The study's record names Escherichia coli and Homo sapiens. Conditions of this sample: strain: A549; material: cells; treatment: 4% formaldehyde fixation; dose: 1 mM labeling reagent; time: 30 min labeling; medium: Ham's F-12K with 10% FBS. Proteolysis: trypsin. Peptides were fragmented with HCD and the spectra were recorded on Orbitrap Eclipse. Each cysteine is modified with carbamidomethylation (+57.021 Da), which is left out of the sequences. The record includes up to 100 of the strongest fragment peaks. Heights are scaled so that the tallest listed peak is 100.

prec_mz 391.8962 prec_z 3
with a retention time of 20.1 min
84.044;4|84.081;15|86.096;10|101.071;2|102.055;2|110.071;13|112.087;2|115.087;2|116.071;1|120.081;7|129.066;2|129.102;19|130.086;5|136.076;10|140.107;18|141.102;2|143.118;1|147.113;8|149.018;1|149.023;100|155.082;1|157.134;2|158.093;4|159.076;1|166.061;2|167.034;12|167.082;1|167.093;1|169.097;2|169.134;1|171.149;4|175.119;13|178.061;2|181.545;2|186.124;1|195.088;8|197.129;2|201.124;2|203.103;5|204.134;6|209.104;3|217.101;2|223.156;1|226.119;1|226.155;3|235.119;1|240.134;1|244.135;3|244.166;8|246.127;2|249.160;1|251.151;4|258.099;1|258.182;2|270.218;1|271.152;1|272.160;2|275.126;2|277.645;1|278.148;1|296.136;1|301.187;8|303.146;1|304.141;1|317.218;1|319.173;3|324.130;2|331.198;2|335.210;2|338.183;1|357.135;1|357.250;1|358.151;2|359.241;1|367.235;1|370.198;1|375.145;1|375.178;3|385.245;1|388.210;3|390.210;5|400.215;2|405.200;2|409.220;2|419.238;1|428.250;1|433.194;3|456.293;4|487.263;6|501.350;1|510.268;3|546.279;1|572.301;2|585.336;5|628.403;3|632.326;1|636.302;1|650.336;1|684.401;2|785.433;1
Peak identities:
y1	147.113
y2	244.166
y3	357.250
y5	628.403
b2	209.104
b3	296.136
b4	433.194
b4^2	217.101
b5	546.279
b7^2	409.220
y1-18	129.102
y1-17	130.086
y2-18	226.155
b7-18^2	400.215
a4	405.200
immonium K-17	84.081
immonium L/I	86.096
immonium H	110.071
Match: HASHISK[Propionyl]LPK
Reliability: 40%
Precursor neutral mass: 1172.667 Da